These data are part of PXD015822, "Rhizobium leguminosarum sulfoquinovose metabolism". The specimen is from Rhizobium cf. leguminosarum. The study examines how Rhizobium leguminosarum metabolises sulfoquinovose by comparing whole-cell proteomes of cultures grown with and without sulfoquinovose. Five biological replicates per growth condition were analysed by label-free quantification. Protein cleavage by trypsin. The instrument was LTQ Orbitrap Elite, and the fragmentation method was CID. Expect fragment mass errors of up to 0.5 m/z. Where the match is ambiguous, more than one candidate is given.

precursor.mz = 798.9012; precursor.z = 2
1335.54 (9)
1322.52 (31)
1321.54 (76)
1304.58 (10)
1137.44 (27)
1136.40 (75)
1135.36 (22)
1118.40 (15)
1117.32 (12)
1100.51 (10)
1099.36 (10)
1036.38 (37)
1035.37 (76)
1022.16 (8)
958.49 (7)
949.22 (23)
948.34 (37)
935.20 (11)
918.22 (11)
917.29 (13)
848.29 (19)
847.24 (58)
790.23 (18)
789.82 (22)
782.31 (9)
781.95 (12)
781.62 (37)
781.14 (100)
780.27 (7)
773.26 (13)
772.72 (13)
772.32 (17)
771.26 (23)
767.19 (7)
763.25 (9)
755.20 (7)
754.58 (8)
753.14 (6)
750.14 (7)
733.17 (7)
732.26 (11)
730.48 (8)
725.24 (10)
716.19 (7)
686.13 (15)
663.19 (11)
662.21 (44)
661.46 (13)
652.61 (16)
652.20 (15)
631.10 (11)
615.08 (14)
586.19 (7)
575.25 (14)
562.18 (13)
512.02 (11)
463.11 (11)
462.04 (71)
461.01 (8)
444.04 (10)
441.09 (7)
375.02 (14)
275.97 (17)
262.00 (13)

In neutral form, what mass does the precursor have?
1595.788 Da, obtained as 2 × (m/z − 1.00728).

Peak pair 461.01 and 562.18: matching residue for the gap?
The gap comes to 101.17. The residue that fits is threonine (T), residue mass 101.05.

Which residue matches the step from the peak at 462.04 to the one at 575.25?
It works out to 113.21, which fits leucine or isoleucine (L/I) (residue mass 113.08).

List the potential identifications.
FQGQTSTGQSISLSR
Reliability: 0.99

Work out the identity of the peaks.
y2 at 262.00, y3 at 375.02, y4 at 462.04, y5 at 575.25, y6 at 662.21, y8 at 847.24, y9 at 948.34, y10 at 1035.37, y11 at 1136.40, y13 at 1321.54, y13++ at 661.46, y14++ at 725.24, b2 at 275.97, b4 at 461.01, b5 at 562.18, b7 at 750.14, b9 at 935.20, b10 at 1022.16, b11 at 1135.36, b13 at 1335.54, y14-H2O++ at 716.19, b4-NH3 at 444.04, b6-H2O at 631.10, b7-H2O at 732.26, b9-H2O at 917.29, b11-H2O at 1117.32, b11-NH3 or y11-H2O at 1118.40, p-H2O++ at 789.82, y4 isotope at 463.11, y6 isotope at 663.19, y8 isotope at 848.29, y9 isotope at 949.22, y10 isotope at 1036.38, y11 isotope at 1137.44, y13 isotope at 1322.52

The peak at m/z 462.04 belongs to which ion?
The peak at m/z 462.04 is assigned to y4, which represents the last 4 residues (SLSR), charge 1+.

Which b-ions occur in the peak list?
b2, b4, b5, b7, b9, b10, b11 and b13.